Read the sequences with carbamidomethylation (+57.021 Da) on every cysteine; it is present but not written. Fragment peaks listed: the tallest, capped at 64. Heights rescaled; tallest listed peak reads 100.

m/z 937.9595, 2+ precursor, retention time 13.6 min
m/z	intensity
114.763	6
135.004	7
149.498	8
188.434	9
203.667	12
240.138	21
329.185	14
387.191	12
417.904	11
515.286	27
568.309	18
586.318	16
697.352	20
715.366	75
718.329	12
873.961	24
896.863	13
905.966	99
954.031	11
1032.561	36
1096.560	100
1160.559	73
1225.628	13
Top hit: KEEKAEPPQAM[Oxidation]NALM[Oxidation]R, probability 90%
Modifications: oxidation on M11 and oxidation on M15
Monoisotopic mass: 1873.9026 Da
Precursor mass error: +1.0 ppm
Bond coverage: 4 of 15
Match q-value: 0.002
Protein: Interleukin enhancer-binding factor 3 (ILF3, Q12906)
Position in protein: 393-408
Protein's organism: Homo sapiens
Precursor neutral mass: 1873.904 Da
Stretches of unproven order: K1-E3, P7-R16
Labelled peaks: b2-H2O+ (240.14); int. EKA (329.19); b3+ (387.19); b4+ (515.29); b5-H2O+ (568.31); b5+ (586.32); b6-H2O+ (697.35); b6+ (715.37); precursor-CH4SO++ (905.97); y10-CH4SO+ (1096.56); y10+ (1160.56)

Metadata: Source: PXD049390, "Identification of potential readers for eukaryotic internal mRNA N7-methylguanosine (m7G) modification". Origin (species): Homo sapiens. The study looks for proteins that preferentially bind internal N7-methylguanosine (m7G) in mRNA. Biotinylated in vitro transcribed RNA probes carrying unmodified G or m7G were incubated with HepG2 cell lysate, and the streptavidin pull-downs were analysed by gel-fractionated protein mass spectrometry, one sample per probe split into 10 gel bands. Conditions of this sample: strain: HepG2; material: cell lysate; extract: biotinylated RNA probe streptavidin pull-down; fraction: gel band 03. Digestion of the proteins employed trypsin. The data come from Orbitrap Fusion Lumos.